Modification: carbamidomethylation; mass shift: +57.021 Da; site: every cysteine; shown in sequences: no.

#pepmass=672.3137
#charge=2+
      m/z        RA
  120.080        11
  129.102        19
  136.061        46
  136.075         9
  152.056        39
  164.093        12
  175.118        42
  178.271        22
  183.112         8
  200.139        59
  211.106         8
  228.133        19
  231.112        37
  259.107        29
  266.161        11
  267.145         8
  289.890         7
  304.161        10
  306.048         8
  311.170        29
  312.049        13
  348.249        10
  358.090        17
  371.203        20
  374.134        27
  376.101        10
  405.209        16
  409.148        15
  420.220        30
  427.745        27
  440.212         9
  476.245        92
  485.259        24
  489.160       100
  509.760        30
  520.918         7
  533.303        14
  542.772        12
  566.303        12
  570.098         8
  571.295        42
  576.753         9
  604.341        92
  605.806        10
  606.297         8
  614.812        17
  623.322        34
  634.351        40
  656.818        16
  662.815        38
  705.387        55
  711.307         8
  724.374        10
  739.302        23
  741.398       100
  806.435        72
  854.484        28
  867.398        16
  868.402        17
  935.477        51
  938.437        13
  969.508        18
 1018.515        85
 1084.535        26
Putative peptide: NLT(+79.97)ETATLSASR
Conf.: high, 99%
Next best: none
Modified residues: phosphorylation on T3; Calculated mass: 1342.6130 Da; Matched intensity: 34%; Bond coverage: 8 of 11
Peak labels: 175.118 [y1]; 420.220 [y4]; 533.303 [y5]; 634.351 [y6]; 705.387 [y7]; 806.435 [y8]; 935.477 [y9]; 228.133 [b2]; 409.148 [b3]; 1018.515 [y10-H3PO4]; 509.760 [y10-H3PO4²⁺]; 566.303 [y11-H3PO4²⁺]; 211.106 [b2-NH3]; 311.170 [b3-H3PO4]; 440.212 [b4-H3PO4]; 200.139 [a2]; 623.322 [precursor-H3PO4²⁺]

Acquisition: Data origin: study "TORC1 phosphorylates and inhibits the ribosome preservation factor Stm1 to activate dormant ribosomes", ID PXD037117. The study's record names Saccharomyces cerevisiae and Homo sapiens. Sample details: extract: phosphopeptides (Fe(III)-IMAC enrichment). Data were collected on Orbitrap Fusion Lumos.